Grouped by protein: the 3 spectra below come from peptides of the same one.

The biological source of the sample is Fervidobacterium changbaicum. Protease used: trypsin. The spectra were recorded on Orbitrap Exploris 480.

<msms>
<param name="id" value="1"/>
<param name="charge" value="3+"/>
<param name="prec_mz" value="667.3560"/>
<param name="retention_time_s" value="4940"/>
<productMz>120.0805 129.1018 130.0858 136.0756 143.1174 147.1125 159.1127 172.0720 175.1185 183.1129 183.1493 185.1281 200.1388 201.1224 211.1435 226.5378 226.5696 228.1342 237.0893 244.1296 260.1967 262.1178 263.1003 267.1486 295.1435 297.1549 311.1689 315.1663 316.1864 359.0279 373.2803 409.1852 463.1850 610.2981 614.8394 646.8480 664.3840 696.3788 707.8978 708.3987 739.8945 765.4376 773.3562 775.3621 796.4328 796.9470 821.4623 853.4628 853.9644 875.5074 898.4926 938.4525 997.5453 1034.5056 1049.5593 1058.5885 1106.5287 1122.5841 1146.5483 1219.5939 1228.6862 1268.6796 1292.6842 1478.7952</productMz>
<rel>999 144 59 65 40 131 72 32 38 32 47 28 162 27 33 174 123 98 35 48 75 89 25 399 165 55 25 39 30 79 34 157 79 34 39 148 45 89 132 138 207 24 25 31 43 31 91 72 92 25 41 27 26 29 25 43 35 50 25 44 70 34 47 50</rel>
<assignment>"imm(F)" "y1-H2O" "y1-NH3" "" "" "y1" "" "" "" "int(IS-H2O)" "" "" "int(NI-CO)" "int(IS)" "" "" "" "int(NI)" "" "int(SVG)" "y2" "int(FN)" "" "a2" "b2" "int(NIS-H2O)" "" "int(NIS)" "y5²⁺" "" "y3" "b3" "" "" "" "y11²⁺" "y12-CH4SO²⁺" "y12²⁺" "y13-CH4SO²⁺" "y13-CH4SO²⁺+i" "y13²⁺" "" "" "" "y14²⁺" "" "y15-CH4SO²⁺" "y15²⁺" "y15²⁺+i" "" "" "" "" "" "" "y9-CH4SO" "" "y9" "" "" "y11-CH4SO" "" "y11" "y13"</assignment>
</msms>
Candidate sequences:
* FFNISVGITM[Oxidation]SREELLK	0.99

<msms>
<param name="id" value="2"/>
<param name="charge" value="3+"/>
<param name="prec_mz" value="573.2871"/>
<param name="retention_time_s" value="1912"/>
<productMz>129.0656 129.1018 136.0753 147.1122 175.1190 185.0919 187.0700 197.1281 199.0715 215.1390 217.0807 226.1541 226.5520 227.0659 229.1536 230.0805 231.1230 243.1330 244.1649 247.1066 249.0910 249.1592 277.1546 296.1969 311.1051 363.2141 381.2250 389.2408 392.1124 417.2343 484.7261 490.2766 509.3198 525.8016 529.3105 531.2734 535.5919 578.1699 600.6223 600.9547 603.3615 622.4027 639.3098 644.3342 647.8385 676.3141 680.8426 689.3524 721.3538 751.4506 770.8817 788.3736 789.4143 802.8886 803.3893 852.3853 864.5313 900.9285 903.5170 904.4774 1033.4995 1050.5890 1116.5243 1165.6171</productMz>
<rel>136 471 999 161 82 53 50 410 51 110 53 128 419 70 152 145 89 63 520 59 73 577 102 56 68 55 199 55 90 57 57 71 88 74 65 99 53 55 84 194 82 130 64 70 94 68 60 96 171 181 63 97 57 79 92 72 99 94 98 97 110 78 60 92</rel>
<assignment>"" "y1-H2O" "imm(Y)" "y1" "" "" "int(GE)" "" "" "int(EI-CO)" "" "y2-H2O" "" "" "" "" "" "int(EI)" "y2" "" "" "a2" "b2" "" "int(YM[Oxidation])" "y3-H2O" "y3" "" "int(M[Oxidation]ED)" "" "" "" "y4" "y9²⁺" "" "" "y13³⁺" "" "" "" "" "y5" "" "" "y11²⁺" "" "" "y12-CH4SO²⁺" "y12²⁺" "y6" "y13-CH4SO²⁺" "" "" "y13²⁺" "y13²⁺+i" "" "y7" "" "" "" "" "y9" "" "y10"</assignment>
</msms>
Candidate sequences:
* LYM[Oxidation]EDGEIELKHPK	0.99

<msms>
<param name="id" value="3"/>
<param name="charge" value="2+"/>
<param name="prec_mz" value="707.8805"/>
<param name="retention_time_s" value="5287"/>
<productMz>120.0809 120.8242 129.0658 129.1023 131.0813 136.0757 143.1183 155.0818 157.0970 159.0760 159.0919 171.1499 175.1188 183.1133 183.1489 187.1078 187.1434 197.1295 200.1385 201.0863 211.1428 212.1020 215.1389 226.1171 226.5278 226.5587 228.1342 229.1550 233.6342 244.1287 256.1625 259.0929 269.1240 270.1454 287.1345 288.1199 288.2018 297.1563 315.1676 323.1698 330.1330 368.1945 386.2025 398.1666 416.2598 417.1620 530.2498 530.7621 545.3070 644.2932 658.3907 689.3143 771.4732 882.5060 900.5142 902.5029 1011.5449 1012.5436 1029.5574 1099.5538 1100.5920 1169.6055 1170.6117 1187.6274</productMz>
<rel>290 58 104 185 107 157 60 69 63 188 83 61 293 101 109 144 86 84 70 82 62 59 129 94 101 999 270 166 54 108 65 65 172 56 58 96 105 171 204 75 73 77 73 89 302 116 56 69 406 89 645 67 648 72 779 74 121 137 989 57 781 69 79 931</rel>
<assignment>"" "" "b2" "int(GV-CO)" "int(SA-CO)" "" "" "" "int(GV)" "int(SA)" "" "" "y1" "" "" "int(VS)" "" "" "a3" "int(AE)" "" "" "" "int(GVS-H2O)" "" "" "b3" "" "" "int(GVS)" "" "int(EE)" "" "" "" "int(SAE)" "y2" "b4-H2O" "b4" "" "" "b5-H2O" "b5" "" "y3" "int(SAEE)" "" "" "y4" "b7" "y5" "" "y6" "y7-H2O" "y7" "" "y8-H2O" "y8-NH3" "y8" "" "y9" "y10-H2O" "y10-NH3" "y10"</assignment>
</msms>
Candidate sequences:
* AGVSAEEILEQLR	0.99

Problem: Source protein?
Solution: Vitamin B12-dependent ribonucleotide reductase (CBS1_01785, A0ABX5QQ49).

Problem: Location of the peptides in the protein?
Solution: FFNISVGITMSREELLK (249-265), LYMEDGEIELKHPK (266-279), AGVSAEEILEQLR (732-744).

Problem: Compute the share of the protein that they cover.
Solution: They account for 44 of the protein's 844 residues (5%).